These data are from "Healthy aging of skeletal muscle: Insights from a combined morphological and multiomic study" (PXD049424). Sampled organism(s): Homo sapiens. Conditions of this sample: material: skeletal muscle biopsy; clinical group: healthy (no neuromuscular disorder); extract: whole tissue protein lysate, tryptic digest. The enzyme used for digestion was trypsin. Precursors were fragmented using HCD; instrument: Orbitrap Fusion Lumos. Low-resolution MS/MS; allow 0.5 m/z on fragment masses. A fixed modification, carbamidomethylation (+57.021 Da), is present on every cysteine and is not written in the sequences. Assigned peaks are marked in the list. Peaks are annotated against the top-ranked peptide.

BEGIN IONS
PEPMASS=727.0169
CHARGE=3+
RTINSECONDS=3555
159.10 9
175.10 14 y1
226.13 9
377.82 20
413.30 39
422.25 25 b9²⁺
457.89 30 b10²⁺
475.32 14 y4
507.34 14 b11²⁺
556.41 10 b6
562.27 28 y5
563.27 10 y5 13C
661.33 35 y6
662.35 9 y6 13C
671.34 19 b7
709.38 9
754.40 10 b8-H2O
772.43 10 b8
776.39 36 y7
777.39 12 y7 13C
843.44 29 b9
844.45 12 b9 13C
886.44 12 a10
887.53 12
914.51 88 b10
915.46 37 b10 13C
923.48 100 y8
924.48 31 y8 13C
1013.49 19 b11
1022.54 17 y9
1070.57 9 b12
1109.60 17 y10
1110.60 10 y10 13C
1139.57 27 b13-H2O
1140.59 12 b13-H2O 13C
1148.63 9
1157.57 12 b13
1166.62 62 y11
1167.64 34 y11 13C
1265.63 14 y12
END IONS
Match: [Formyl]-RGTGGVDTAAVGSVFDVSNADR
Reliability: tentative
Other possibilities: RGT[Formyl]GGVDTAAVGSVFDVSNADR [doubtful]
These differ only in where the modification sits.